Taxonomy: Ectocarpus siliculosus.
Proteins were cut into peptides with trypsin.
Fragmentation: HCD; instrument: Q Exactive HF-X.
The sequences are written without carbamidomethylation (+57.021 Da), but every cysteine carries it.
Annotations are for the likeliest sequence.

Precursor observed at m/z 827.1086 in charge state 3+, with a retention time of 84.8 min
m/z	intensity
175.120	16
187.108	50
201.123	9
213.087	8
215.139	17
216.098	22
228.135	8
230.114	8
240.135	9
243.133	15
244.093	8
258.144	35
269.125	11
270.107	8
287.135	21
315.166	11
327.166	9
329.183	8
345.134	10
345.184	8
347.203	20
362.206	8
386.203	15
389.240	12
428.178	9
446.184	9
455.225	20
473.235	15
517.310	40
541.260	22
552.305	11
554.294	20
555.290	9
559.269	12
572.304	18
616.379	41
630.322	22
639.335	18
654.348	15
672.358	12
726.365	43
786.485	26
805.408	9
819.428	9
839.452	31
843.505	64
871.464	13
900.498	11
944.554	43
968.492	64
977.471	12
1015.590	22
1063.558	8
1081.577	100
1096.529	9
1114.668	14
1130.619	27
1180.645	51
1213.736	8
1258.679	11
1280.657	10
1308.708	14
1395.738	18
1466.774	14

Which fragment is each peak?
175.120 y1
347.203 y3
517.310 y5
616.379 y6
786.485 y8
843.505 y9
944.554 y10
1015.590 y11
1130.619 y12
1258.679 y13
201.123 b2
559.269 b5
672.358 b6
819.428 b7
541.260 b5-H2O
654.348 b6-H2O
216.098 int(TGG)
228.135 int(GGI)
230.114 int(ATG)
287.135 int(ATGG)
329.183 int(TGGI)
362.206 int(TIF)

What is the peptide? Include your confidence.
ISEQTIFVTTTQDATGGIVGITAR
Confidence: near certain, 99%
Other possibilities: none

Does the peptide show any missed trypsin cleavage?
No, none.